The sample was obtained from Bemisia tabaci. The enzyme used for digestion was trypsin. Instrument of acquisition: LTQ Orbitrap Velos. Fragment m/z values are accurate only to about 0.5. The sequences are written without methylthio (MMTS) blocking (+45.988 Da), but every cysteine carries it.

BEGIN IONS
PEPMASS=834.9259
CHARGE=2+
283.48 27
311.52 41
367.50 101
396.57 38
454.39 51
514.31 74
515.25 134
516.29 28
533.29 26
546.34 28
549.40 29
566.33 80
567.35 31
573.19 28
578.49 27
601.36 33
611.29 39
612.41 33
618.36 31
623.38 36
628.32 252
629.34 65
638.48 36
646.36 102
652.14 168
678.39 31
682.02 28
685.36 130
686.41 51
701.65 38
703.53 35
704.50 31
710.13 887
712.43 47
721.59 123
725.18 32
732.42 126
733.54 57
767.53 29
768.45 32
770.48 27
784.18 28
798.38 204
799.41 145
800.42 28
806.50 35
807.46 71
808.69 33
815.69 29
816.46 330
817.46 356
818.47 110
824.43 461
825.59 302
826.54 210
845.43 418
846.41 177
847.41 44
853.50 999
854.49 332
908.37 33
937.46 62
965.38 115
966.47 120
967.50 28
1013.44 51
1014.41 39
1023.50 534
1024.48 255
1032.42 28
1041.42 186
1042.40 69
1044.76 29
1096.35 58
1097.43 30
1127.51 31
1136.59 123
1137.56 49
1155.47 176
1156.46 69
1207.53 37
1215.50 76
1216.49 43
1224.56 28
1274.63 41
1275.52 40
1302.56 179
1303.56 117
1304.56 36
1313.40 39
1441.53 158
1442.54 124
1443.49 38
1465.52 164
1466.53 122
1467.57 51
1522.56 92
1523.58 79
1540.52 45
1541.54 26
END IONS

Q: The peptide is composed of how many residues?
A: A total of 14 residues.

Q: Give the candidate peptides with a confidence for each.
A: {"ARPEFMLPVNFYGK": "90%"}

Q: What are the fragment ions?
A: b(9)-H2O (1023.50), y(7) (824.43), b(7) (845.43), y(7) isotope (825.59), y(5) (628.32), b(9) (1041.42), b(11) (1302.56), b(7) isotope (846.41), b(10) (1155.47), b(12) (1465.52), y(12) (1441.53), b(6) (732.42), y(12) isotope (1442.54), y(12)++ (721.59), b(12) isotope (1466.53), b(11) isotope (1303.56), b(13) (1522.56), b(13) isotope (1523.58), y(10) (1215.50), y(4) (514.31), b(9) isotope (1042.40), b(10) isotope (1156.46), y(5) isotope (629.34), y(8) (937.46), b(6) isotope (733.54), y(10) isotope (1216.49), b(5) (601.36), a(10) (1127.51), a(5) (573.19)

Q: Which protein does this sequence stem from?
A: Alpha-1,4 glucan phosphorylase (BEMITA_LOCUS5822, A0A7S5LJY3), residues 193 to 206.